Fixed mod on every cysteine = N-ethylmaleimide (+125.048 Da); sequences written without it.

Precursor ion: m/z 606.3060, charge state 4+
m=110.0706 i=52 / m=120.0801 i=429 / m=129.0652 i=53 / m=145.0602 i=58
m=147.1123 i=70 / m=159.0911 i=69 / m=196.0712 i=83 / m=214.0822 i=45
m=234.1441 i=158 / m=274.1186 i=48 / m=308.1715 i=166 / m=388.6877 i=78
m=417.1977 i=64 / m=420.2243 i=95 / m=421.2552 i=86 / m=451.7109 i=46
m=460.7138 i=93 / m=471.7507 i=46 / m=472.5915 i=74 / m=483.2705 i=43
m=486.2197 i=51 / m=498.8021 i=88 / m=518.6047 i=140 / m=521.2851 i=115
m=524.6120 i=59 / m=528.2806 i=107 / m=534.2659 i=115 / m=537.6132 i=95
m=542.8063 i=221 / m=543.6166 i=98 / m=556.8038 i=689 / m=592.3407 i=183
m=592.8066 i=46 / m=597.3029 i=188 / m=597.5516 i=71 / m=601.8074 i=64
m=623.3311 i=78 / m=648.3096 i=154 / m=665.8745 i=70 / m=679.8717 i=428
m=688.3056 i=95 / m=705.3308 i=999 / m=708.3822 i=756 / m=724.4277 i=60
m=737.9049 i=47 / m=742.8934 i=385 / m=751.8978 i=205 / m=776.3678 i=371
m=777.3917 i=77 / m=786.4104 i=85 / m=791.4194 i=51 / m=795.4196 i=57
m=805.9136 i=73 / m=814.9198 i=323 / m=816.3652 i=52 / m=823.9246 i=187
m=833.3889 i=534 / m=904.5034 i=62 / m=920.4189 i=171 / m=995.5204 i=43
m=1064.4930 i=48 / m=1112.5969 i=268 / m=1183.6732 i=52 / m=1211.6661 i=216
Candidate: LGHLFRPSGFVFGSSGAGNNWSK - high
Calculated monoisotopic mass: 2421.1978 Da | Mass error: -1.2 ppm | Share of listed intensity explained: 78% | Cleavages seen: 17 of 22 | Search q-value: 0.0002 | Neutral mass: 2421.195 Da | Residues the ladder does not order: L1-H3, F5-R6, P7-G9
Assignments: y1+ (147.1123), y2+ (234.1441), y3+ (420.2243), y4+ (534.2659), y5+ (648.3096), y6+ (705.3308), y7+ (776.3678), y7++ (388.6877), y8+ (833.3889), y8++ (417.1977), y9+ (920.4189), y9++ (460.7138), b3+ (308.1715), b4+ (421.2552), b6+ (724.4277), b9++ (483.2705), b10+ (1112.5969), b10++ (556.8038), b11+ (1211.6661), b12++ (679.8717), b13++ (708.3822), b13+++ (472.5915), b14++ (751.8978), b15++ (795.4196), b16++ (823.9246), y6-NH3+ (688.3056), y8-NH3+ (816.3652), y9-H2O++ (451.7109), b14-H2O++ (742.8934), b15-H2O++ (786.4104), b16-H2O++ (814.9198), a11+ (1183.6732), p-H2O++++ (601.8074), int GA (129.0652), int SG (145.0602), int WS (274.1186), imm. H (110.0706), imm. F (120.0801), imm. W (159.0911)

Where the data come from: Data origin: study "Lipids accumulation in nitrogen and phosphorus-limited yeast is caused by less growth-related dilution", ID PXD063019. The study's record names Yarrowia lipolytica and Rhodotorula toruloides. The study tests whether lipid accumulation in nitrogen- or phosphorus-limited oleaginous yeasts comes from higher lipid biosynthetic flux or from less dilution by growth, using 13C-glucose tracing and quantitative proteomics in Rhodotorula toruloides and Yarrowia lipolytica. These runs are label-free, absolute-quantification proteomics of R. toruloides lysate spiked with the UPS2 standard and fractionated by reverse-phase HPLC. Protease: trypsin. Note that fragmentation was by HCD.